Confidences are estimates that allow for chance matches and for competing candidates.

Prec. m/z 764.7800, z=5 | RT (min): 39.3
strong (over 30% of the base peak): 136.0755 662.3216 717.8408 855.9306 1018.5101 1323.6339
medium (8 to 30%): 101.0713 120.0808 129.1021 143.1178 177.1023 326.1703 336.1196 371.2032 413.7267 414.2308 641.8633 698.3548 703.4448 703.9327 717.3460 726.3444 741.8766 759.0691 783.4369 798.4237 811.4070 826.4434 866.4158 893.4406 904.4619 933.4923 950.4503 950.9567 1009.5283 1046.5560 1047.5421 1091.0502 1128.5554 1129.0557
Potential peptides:
#1 MMIIHNGRLTPMSLDPLDYGIQPCNPEELAVHSK (highly likely)
Mods: none; Elemental formula: C166H267N45O50S4; Monoisotopic mass: 3818.8616 Da; Precursor error: +0.5 ppm; Bond coverage: 14 of 33; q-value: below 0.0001; Organism: Akkermansia muciniphila
Peak identities: 101.0713 -> imm. Q | 129.1021 -> y1-H2O | 136.0755 -> imm. Y | 177.1023 -> y3-H2O++ | 326.1703 -> LDP internal | 336.1196 -> DYG internal | 371.2032 -> y3 | 662.3216 -> y12++ | 698.3548 -> b12++ | 717.3460 -> y13-H2O++ | 717.8408 -> y13-NH3++ | 726.3444 -> y13++ | 741.8766 -> b13++ | 783.4369 -> y7 | 798.4237 -> b14++ | 811.4070 -> y15++ | 855.9306 -> b15++ | 904.4619 -> b16++ | 950.4503 -> y17++ | 950.9567 -> y17++ isotope | 1009.5283 -> y9 | 1018.5101 -> b18++ | 1091.0502 -> b19-H2O++ | 1128.5554 -> b20++ | 1129.0557 -> b20++ isotope | 1323.6339 -> y12

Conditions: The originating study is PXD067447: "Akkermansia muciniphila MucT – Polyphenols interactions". Origin (species): Akkermansia muciniphila ATCC BAA-835. Conditions of this sample: strain: MucT (ATCC BAA-835); material: cells; medium: basal medium; treatment: vehicle control; time: 21 h. Protease used: trypsin. Instrument used: Orbitrap Exploris 480. Fragmentation used: HCD.